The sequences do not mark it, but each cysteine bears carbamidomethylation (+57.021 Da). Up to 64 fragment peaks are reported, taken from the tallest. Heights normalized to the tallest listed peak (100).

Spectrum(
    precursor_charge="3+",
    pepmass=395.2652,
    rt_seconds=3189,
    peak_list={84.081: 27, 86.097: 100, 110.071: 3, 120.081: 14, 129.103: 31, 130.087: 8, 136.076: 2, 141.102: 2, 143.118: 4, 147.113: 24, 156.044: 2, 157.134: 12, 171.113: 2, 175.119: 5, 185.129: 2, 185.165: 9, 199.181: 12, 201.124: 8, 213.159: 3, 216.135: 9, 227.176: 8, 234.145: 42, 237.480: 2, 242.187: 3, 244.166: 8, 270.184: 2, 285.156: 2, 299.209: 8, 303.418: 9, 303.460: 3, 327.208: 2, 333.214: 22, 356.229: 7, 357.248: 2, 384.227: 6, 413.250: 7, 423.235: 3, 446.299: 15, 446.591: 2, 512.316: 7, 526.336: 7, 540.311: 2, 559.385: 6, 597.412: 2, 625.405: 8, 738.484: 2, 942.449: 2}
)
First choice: LKGLGGVILVSK
Chance of being right: 99%
Modifications: none | Monoisotopic mass: 1182.7700 Da | Backbone bonds with an ion: 8 of 11 | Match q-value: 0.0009 | Order taken from the database: L1-K2, L4-G6
Peak labels: imm K-NH3 84.081 | imm L/I 86.097 | y1-H2O 129.103 | y1-NH3 130.087 | b3-H2O^2 141.102 | int. GL-CO 143.118 | y1 147.113 | int. GL 171.113 | int. VI-CO 185.165 | int. IL-CO 199.181 | int. VI 213.159 | y2-H2O 216.135 | int. IL 227.176 | y2 234.145 | b2 242.187 | int. GVI 270.184 | int. GLGG 285.156 | b3 299.209 | y3 333.214 | int. KGLG 356.229 | y4 446.299 | b6 526.336 | y5 559.385 | a7 597.412 | b7 625.405 | b8 738.484

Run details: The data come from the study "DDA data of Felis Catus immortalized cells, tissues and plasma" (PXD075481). Sample from Felis catus. Enzymatic digestion was performed using trypsin. Acquisition: HCD on Q Exactive HF.